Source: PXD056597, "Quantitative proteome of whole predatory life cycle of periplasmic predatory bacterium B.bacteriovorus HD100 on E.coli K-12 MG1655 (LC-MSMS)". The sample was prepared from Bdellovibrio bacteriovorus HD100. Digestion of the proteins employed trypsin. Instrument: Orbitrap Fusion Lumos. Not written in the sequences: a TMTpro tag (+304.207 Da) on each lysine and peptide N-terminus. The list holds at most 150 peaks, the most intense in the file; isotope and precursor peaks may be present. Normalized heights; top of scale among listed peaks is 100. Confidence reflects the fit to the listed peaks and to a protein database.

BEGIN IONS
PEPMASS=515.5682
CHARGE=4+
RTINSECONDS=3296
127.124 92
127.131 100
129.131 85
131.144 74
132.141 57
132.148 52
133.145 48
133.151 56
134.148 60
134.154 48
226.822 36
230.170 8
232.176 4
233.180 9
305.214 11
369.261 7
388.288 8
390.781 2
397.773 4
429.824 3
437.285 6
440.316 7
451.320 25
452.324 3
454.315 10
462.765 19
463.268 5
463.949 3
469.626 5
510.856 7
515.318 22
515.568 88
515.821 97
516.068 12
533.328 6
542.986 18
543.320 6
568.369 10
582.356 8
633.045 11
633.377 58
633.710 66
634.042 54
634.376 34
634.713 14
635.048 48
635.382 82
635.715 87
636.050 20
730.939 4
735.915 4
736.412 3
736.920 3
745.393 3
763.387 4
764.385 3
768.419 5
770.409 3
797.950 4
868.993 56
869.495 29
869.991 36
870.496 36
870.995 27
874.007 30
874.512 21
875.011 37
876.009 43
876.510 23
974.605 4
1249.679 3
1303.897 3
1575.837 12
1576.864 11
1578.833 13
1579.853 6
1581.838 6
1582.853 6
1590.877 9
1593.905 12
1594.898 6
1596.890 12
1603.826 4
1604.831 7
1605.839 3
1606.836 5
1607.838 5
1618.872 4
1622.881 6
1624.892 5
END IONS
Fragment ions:
- reporter, 127.124
- reporter, 127.131
- reporter, 129.131
- reporter, 131.144
- reporter, 132.141
- reporter, 132.148
- reporter, 133.145
- reporter, 133.151
- reporter, 134.148
- reporter, 134.154
- cleaved tag, 305.214
- b1^2+, 369.261
- b2^2+, 397.773
- y1, 451.320
- y1 isotope, 452.324
- b3^2+, 454.315
- y5^2+, 462.765
- y5^2+ isotope, 463.268
- b7^3+, 469.626
- b4^2+, 510.856
- parent^4+, 515.568
- parent^4+ isotope, 515.821
- parent^4+ 2nd isotope, 516.068
- b5^2+, 568.369
- y2, 582.356
- y3-18, 635.382
- b8-17^2+, 730.939
- y4, 768.419
Peptide: KGLLDRDAMK, very high, 99%
Molecular formula: C72[13C]21H162N18[15N]6O24S
Theoretical neutral mass: 2058.2441 Da
Error: -0.2 ppm
Backbone bonds with an ion: 9 of 9
Taxon: Bdellovibrio bacteriovorus
Residues the ladder does not order: none